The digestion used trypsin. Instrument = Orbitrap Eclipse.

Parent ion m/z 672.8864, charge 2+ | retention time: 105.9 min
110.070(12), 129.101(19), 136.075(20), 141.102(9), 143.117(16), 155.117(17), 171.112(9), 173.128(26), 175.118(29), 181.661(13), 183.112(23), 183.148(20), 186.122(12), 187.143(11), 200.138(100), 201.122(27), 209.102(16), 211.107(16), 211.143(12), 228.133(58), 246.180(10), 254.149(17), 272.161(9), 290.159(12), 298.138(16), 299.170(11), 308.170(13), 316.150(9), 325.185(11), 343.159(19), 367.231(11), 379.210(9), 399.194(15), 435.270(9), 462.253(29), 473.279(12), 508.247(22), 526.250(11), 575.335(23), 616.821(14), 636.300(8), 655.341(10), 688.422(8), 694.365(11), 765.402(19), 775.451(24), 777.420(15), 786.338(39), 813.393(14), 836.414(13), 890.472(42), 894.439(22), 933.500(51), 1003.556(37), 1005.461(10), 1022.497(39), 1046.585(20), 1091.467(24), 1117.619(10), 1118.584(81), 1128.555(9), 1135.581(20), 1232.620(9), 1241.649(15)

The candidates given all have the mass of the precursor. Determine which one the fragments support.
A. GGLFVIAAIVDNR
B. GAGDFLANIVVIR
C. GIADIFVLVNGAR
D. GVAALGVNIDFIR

GVAALGVNIDFIR, labeled D. Matched ions (b and y): 3 for A, 1 for B, 2 for C and 8 for D.

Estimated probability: 0.99
Interpreted peaks:
175.118 → y(1)+
435.270 → y(3)+
777.420 → y(6)+
933.500 → y(8)+
1046.585 → y(9)+
1117.619 → y(10)+
228.133 → b(3)+
299.170 → b(4)+
129.101 → a(2)+
200.138 → a(3)+
343.159 → int. NID
Looks chimeric with: HAVAEYDVNVIGLTLSENQYAHDK/4 at m/z 672.33, with b(2)+ 209.102, b(3)+ 308.170, y(3)+ 399.194, b(5)+ 508.247, b(7)+ 786.338, y(9)+ 1091.467